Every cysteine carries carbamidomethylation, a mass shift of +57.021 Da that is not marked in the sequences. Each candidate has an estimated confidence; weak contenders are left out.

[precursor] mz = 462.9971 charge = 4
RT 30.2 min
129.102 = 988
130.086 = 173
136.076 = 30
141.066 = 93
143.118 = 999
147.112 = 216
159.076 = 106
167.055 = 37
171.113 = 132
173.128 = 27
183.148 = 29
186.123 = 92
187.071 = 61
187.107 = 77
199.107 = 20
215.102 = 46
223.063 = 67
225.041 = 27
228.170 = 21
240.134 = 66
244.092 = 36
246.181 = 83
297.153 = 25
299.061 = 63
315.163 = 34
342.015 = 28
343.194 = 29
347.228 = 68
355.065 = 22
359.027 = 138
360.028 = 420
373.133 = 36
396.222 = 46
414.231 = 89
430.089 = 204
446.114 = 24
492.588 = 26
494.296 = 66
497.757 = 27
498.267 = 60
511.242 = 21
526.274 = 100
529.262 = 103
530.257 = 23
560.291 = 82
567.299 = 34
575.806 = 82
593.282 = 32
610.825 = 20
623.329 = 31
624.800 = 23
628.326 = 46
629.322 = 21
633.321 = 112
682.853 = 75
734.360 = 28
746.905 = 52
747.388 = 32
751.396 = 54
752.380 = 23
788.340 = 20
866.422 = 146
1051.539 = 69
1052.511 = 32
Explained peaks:
| m/z | ion |
|---|---|
| 147.112 | y1+ |
| 246.181 | y2+ |
| 347.228 | y3+ |
| 494.296 | y4+ |
| 751.396 | y6+ |
| 866.422 | y7+ |
| 1051.539 | y9+ |
| 526.274 | y9++ |
| 575.806 | y10++ |
| 633.321 | y11++ |
| 682.853 | y12++ |
| 746.905 | y13++ |
| 498.267 | y13+++ |
| 560.291 | y15+++ |
| 171.113 | b2+ |
| 129.102 | y1-H2O+ |
| 130.086 | y1-NH3+ |
| 228.170 | y2-H2O+ |
| 567.299 | y10-NH3++ |
| 143.118 | a2+ |
| 159.076 | internal-GE-CO |
| 186.123 | internal-GK |
| 187.071 | internal-GE |
| 187.107 | internal-VD-CO |
| 215.102 | internal-VD |
| 244.092 | internal-DQ |
| 297.153 | internal-GEK-H2O |
| 315.163 | internal-GEK |
| 343.194 | internal-KVD |
| 373.133 | internal-DQE |
| 414.231 | internal-GEKV |
Best match: GLGEKVDVGKDQEFTVK
Reliability: confident
Other candidates: none in contention
Elemental formula: C81H133N21O28 | Calculated mass: 1847.9629 Da | Precursor error: -1.9 ppm | Bonds covered: 12 of 16 | Source protein: Filamin-A (FLNA, P21333) | Residues: 978-994 | Order taken from the database: G1-L2, G3-E4, G9-K10, Q12-E13

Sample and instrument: Material from Homo sapiens was analysed. Experimental condition: clinical group: rheumatoid arthritis; material: CD4+ T cells; treatment: tocilizumab; time: 4 months; method: LC-MS/MS Q Exactive. MS2 fragmentation method: HCD.